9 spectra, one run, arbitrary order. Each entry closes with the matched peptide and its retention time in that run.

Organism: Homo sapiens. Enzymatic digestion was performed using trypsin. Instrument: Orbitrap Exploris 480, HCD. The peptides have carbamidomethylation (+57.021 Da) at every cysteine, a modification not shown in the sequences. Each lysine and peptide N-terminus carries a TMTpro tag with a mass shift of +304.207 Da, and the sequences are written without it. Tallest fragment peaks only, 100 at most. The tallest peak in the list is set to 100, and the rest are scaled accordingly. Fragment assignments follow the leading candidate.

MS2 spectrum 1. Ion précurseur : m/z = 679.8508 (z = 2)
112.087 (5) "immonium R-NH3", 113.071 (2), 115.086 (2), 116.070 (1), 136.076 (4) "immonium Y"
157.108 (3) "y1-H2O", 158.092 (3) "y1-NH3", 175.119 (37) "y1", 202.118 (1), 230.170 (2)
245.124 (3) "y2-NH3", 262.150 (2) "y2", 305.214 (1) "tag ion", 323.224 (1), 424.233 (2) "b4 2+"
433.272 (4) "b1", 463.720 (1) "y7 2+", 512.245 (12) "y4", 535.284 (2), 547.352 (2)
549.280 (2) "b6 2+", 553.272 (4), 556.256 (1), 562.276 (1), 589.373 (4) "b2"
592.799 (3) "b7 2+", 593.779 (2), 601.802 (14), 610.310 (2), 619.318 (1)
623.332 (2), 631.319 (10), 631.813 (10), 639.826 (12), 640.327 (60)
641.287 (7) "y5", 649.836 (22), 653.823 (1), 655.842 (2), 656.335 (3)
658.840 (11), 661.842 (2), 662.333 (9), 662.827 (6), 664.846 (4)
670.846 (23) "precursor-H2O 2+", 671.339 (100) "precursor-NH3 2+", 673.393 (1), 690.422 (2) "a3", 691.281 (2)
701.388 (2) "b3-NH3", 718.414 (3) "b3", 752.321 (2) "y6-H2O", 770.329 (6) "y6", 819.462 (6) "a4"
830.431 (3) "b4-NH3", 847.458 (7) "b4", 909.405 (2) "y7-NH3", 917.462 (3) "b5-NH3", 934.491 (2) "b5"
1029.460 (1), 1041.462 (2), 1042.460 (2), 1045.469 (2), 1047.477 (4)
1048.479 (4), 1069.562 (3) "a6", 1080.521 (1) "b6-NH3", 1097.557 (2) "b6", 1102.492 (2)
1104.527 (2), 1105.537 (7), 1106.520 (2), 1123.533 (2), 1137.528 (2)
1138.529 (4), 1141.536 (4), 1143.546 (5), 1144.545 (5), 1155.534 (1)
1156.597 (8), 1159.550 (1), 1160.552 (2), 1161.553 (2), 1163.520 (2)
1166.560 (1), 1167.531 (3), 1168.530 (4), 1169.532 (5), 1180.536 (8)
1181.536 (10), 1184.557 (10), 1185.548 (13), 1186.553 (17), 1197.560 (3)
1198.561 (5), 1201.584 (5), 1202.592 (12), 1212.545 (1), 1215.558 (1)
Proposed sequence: QREESYSR 99%
Retention time: 18.5 min

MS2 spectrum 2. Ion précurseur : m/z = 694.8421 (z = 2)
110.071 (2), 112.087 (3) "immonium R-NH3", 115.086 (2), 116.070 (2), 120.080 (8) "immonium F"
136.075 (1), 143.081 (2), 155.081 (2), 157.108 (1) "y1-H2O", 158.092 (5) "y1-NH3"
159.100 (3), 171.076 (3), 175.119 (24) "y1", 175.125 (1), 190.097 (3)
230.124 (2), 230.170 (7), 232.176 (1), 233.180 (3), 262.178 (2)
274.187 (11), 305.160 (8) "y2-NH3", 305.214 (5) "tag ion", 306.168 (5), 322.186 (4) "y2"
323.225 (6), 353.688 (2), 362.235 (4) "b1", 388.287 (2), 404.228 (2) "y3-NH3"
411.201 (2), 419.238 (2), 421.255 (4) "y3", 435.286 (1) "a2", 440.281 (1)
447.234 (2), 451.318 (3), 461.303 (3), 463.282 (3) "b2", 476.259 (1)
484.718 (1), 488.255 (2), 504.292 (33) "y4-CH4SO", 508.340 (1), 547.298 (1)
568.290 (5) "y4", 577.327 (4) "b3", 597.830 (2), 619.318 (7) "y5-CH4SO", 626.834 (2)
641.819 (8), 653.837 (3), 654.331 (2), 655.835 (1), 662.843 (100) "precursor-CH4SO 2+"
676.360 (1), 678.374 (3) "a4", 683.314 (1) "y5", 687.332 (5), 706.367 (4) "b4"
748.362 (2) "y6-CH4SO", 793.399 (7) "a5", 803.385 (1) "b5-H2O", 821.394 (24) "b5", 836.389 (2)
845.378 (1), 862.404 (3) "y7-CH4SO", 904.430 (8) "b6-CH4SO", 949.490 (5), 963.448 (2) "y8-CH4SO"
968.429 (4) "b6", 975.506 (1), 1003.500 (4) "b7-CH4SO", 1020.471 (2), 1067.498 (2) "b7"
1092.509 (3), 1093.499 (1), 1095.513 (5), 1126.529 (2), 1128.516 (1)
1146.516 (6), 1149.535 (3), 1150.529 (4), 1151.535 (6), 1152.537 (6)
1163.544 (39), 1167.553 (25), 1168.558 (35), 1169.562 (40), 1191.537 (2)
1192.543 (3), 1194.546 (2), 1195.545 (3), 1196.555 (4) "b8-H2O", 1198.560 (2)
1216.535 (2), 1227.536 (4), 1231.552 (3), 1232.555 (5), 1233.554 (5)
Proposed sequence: GTNEDM(ox)VFR 99%
Retention time: 41.3 min

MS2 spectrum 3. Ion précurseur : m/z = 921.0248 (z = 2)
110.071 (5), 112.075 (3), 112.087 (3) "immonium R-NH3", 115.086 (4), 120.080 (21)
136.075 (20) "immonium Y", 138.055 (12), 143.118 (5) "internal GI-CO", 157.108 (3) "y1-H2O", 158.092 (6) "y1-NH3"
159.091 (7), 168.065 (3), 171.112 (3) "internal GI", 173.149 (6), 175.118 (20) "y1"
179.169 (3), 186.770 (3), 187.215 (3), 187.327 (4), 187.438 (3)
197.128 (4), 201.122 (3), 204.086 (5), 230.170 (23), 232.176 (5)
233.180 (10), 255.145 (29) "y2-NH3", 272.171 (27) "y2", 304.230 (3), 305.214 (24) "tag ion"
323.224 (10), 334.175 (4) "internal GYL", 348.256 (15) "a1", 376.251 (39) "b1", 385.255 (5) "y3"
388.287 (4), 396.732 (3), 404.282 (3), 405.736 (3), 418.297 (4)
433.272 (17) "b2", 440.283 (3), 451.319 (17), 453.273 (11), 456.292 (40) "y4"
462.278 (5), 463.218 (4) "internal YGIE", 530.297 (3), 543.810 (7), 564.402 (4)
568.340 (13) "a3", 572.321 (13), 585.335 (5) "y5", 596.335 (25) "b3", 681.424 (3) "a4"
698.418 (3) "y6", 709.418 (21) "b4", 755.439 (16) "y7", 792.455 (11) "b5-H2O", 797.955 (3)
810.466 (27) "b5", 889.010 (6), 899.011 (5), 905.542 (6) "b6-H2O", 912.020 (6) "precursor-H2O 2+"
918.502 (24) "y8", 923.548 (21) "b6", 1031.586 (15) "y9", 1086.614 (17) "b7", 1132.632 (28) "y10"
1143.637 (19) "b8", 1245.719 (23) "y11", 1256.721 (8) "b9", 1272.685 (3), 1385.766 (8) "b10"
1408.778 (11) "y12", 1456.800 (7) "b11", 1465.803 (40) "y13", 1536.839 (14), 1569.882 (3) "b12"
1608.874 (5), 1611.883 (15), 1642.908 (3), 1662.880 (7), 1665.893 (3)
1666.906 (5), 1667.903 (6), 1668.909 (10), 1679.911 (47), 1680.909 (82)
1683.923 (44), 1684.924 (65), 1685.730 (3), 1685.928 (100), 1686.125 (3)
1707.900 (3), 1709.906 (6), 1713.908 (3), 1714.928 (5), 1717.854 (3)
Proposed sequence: AGYLTLYGIEALPR 99%
Retention time: 99.2 min

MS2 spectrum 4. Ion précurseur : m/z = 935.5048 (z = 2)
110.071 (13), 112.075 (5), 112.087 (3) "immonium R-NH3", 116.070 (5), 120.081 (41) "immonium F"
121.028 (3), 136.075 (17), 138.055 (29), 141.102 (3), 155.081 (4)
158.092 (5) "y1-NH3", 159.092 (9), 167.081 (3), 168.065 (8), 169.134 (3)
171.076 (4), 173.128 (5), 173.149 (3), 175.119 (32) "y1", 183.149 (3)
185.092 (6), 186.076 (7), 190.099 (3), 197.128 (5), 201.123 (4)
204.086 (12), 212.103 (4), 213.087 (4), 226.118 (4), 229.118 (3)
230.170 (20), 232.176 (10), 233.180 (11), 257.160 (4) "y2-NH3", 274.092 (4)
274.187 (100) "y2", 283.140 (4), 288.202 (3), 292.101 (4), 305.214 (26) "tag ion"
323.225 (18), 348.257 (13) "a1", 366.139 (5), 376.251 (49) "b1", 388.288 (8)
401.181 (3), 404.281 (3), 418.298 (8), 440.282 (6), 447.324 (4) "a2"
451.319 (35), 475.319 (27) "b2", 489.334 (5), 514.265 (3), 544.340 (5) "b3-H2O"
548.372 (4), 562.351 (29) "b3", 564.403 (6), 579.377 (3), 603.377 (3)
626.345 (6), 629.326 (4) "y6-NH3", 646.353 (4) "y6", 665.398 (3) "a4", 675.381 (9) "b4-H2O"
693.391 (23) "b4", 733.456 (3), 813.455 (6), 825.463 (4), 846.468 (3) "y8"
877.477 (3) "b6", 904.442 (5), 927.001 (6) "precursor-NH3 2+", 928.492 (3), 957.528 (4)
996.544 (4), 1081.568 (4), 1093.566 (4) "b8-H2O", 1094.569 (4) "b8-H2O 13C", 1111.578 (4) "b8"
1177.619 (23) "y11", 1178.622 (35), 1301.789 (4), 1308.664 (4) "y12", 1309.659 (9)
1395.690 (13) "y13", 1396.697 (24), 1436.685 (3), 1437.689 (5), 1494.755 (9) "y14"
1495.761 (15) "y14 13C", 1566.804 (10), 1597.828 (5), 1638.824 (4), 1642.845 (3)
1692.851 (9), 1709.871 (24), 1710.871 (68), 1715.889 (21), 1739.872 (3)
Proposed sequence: AVSMPSFSILGSDVR 99%
Retention time: 97.0 min

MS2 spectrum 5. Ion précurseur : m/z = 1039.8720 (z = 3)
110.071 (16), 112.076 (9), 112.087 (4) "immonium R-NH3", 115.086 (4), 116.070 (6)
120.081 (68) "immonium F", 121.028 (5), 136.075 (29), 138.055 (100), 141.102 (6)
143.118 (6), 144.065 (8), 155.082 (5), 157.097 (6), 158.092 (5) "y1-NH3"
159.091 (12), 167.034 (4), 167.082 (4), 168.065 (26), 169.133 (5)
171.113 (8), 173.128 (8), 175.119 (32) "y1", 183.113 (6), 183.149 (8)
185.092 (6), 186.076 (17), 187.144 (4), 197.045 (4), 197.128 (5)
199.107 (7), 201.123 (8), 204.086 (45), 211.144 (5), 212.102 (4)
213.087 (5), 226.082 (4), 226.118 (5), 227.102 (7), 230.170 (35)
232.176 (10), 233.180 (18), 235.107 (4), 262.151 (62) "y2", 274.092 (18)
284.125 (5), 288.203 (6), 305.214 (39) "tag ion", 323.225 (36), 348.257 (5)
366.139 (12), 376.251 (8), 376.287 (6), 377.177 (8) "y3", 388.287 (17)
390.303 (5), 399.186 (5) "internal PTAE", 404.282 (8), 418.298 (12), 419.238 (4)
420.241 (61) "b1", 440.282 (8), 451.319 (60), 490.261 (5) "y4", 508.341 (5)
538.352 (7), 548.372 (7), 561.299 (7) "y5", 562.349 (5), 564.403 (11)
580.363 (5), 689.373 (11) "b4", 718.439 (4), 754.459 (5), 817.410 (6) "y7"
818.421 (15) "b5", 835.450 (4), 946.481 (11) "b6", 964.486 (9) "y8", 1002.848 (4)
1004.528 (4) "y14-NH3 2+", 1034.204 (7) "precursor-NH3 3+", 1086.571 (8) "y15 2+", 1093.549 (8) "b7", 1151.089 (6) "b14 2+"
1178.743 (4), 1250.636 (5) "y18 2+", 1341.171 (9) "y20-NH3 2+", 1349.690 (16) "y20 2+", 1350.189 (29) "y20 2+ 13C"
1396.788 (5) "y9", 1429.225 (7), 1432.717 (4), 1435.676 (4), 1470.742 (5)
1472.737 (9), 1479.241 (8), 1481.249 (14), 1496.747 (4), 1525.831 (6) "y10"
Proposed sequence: DPTAEQFQEELEKFQQAIDSR 99%
Retention time: 103.0 min

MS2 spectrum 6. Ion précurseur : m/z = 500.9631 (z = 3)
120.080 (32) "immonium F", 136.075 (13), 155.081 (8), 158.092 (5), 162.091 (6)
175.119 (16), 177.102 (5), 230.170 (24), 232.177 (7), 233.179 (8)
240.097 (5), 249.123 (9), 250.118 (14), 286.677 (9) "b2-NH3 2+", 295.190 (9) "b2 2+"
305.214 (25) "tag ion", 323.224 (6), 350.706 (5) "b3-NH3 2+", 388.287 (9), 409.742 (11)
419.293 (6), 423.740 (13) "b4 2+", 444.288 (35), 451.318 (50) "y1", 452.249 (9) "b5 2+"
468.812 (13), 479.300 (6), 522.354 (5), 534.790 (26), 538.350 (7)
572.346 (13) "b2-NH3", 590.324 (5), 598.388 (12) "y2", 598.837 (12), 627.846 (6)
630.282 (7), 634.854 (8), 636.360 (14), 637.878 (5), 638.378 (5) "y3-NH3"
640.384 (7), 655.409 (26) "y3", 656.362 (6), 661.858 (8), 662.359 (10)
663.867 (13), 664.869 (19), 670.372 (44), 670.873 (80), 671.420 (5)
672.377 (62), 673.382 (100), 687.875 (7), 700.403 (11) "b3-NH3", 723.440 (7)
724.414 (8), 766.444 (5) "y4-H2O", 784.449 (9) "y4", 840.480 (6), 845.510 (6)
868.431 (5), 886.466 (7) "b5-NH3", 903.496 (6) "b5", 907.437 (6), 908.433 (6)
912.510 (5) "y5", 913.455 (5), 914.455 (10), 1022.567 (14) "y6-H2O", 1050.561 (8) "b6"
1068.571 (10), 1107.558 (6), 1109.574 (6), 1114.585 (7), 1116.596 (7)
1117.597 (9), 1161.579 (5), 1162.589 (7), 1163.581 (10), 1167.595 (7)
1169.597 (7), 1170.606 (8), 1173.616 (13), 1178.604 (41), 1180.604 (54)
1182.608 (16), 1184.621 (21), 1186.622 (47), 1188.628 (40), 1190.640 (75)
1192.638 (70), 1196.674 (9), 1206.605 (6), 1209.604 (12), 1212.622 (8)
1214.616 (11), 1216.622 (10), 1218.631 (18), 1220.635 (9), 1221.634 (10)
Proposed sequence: RQQEGFK 99%
Retention time: 29.4 min

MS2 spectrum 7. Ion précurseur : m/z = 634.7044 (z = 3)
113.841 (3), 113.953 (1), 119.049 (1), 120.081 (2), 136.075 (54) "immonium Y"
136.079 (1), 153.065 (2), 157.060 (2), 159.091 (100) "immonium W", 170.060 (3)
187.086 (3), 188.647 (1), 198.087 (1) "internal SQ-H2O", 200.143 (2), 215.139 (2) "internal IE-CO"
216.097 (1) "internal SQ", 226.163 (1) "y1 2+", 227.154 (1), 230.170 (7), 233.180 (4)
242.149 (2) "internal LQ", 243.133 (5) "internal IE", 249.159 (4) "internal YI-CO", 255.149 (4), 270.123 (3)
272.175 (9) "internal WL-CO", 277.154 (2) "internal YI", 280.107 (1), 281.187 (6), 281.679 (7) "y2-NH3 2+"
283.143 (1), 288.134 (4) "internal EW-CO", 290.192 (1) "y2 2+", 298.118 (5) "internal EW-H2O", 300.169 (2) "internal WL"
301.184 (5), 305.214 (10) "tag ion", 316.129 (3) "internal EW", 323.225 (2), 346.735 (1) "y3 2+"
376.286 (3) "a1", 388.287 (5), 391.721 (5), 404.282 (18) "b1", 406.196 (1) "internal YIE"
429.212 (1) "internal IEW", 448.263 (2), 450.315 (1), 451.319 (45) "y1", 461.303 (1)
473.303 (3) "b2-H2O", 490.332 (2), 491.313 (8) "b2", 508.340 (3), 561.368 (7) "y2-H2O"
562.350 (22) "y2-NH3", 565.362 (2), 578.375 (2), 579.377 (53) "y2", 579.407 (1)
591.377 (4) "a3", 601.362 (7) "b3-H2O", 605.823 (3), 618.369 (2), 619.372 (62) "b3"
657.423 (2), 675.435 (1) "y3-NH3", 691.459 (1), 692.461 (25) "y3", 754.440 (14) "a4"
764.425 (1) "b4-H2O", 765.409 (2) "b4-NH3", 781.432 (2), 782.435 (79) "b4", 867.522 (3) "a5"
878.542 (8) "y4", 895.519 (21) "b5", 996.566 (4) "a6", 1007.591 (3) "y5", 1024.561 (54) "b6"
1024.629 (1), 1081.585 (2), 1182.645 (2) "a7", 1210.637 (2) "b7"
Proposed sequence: VSQYIEWLQK 99%
Retention time: 97.8 min

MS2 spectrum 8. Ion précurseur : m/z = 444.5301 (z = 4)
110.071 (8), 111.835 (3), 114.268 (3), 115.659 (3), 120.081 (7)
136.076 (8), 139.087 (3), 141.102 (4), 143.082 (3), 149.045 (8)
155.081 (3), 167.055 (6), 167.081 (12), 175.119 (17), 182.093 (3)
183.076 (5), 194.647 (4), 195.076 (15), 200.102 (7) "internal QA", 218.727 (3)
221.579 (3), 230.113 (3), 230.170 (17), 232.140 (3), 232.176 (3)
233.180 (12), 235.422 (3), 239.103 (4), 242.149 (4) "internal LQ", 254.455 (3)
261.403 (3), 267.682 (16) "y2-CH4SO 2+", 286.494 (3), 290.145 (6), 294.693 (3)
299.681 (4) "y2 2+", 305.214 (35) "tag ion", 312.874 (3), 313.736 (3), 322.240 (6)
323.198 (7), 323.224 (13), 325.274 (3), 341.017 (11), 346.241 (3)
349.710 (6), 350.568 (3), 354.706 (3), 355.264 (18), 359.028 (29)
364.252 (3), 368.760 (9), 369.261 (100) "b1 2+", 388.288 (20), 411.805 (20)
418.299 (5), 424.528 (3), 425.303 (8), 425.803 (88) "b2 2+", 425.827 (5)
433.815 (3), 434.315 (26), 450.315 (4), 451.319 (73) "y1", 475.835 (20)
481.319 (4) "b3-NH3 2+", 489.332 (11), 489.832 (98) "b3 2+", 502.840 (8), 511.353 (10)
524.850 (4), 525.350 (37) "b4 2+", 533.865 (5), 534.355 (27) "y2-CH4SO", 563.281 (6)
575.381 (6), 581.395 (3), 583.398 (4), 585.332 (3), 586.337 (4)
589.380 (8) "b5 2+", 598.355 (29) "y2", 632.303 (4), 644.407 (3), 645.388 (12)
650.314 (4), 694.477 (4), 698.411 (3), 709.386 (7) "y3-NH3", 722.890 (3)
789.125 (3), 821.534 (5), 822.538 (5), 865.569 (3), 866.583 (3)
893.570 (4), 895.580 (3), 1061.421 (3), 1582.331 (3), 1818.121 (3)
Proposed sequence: KLQAQM(ox)K 98%
Retention time: 39.0 min

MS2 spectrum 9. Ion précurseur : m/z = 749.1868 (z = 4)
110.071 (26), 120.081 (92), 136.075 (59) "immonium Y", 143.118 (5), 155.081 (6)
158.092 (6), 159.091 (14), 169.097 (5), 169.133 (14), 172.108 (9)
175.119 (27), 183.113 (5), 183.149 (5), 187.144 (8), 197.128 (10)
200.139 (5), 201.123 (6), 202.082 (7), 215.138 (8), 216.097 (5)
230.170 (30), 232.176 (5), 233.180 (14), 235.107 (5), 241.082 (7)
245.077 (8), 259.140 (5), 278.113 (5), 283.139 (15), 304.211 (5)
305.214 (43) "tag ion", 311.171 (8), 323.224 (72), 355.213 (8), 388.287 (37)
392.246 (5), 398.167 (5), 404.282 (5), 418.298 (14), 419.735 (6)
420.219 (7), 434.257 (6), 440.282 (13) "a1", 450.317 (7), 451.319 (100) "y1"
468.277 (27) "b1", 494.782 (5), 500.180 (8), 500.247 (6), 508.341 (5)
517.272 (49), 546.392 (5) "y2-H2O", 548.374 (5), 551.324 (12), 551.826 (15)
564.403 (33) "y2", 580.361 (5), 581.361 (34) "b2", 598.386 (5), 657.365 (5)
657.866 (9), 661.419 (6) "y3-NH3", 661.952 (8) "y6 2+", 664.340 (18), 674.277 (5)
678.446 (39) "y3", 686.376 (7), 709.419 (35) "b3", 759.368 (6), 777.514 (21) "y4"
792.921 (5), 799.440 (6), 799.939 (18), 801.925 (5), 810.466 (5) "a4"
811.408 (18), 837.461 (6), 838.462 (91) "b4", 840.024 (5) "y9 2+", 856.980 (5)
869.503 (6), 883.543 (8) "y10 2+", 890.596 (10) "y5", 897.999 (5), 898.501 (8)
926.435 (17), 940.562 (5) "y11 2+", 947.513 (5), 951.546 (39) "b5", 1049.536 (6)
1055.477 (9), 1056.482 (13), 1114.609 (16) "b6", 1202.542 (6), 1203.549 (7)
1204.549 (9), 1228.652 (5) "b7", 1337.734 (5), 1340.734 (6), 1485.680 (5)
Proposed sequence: YLQEIYNSNNQKIVNLK 99%
Retention time: 87.9 min